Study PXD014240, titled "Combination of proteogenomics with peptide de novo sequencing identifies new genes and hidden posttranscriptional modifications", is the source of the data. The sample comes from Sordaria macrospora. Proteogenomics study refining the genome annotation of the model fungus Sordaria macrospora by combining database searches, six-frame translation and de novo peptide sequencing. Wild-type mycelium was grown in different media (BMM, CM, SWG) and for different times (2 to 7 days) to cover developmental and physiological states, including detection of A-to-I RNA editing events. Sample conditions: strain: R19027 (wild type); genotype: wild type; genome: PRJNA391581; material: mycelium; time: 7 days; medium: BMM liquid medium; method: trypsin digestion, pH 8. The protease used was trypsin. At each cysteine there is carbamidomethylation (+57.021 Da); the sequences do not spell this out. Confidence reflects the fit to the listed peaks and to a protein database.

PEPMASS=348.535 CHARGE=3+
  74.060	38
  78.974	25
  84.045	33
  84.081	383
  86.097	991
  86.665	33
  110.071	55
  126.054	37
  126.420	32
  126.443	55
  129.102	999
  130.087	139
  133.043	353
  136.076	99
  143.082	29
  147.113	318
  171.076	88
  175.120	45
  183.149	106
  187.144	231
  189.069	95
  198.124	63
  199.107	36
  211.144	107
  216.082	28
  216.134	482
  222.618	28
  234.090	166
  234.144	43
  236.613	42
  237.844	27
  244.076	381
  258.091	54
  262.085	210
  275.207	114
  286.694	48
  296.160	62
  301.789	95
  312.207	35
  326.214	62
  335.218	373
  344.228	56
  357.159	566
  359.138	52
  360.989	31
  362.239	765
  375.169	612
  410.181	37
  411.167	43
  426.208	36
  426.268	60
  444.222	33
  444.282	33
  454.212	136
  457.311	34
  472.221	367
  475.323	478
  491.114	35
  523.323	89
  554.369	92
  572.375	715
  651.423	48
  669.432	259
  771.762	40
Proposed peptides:
- CTIPPLSKK (prob. 99%)
Modified residues: only the fixed ones; Monoisotopic mass: 1042.5845 Da; Bond coverage: 7 of 8; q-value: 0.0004; Species: Sordaria macrospora; Neutral mass: 1042.583 Da; Residues whose order the peaks leave open: C1-T2
Annotated peaks:
  74.060	38 [y1²⁺]
  78.974	25 [unknown]
  84.045	33 [unknown]
  84.081	383 [immonium K-NH3]
  86.097	991 [immonium L/I]
  86.665	33 [unknown]
  110.071	55 [unknown]
  126.054	37 [unknown]
  126.420	32 [unknown]
  126.443	55 [unknown]
  129.102	999 [y1-H2O]
  130.087	139 [y1-NH3]
  133.043	353 [a1]
  136.076	99 [unknown]
  143.082	29 [unknown]
  147.113	318 [y1]
  171.076	88 [unknown]
  175.120	45 [unknown]
  183.149	106 [internal IP-CO]
  187.144	231 [unknown]
  189.069	95 [unknown]
  198.124	63 [internal SK-H2O]
  199.107	36 [unknown]
  211.144	107 [internal IP]
  216.082	28 [unknown]
  216.134	482 [internal SK]
  222.618	28 [unknown]
  234.090	166 [a2]
  234.144	43 [unknown]
  236.613	42 [unknown]
  237.844	27 [unknown]
  244.076	381 [b2-H2O]
  258.091	54 [unknown]
  262.085	210 [b2]
  275.207	114 [y2]
  286.694	48 [y5²⁺]
  296.160	62 [unknown]
  301.789	95 [unknown]
  312.207	35 [unknown]
  326.214	62 [y6-H2O²⁺]
  335.218	373 [y6²⁺]
  344.228	56 [y3-H2O]
  357.159	566 [b3-H2O]
  359.138	52 [unknown]
  360.989	31 [unknown]
  362.239	765 [y3]
  375.169	612 [b3]
  410.181	37 [unknown]
  411.167	43 [unknown]
  426.208	36 [unknown]
  426.268	60 [internal PLSK]
  444.222	33 [unknown]
  444.282	33 [unknown]
  454.212	136 [b4-H2O]
  457.311	34 [y4-H2O]
  472.221	367 [b4]
  475.323	478 [y4]
  491.114	35 [unknown]
  523.323	89 [internal PPLSK]
  554.369	92 [y5-H2O]
  572.375	715 [y5]
  651.423	48 [y6-H2O]
  669.432	259 [y6]
  771.762	40 [unknown]